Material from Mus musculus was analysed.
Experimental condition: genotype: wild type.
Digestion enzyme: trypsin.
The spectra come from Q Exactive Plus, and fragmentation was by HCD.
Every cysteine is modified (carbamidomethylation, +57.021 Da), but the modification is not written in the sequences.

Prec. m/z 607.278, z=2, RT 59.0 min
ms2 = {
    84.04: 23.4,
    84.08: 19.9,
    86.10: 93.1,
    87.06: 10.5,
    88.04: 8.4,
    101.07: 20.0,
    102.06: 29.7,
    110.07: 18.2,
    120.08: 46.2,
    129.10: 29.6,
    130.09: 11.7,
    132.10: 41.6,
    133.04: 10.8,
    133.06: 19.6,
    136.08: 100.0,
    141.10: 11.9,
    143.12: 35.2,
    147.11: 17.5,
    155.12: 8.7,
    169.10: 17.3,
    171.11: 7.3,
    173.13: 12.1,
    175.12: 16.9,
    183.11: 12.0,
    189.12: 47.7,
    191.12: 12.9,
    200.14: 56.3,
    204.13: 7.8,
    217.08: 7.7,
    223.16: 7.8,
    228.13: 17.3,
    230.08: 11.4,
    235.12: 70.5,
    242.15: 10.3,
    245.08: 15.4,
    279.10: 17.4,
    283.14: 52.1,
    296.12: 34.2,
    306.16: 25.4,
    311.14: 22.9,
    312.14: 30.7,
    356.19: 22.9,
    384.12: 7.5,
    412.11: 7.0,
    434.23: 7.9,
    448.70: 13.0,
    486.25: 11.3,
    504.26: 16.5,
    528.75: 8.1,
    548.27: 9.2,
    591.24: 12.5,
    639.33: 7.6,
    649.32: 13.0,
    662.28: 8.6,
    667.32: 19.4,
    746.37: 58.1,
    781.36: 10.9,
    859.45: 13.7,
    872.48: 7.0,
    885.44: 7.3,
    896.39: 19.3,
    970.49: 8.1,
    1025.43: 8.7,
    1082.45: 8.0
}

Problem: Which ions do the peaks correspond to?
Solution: immonium Y at 136.08; immonium L/I at 86.10; b2 at 235.12; y2 at 189.12; y1 at 132.10; immonium E at 102.06; b3 at 306.16; immonium E-H2O at 84.04; b6 at 667.32; b8 at 896.39; immonium H at 110.07; b5 at 504.26; b8++ at 448.70; internal-PTYND at 591.24; b5-H2O at 486.25; b7 at 781.36; immonium N at 87.06; b9 at 1025.43; immonium D at 88.04; b10 at 1082.45; a6 at 639.33; y2-H2O at 171.11

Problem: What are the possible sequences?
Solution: PHAPTYNDEGL (prob. 99%)

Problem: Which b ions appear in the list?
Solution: b2, b3, b5, b6, b7, b8, b9 and b10.

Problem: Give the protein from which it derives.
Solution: Ubiquinol-cytochrome c reductase complex assembly factor 1 (Uqcc1, Q9CWU6), residues 285 to 295.

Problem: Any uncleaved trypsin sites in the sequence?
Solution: No site was missed.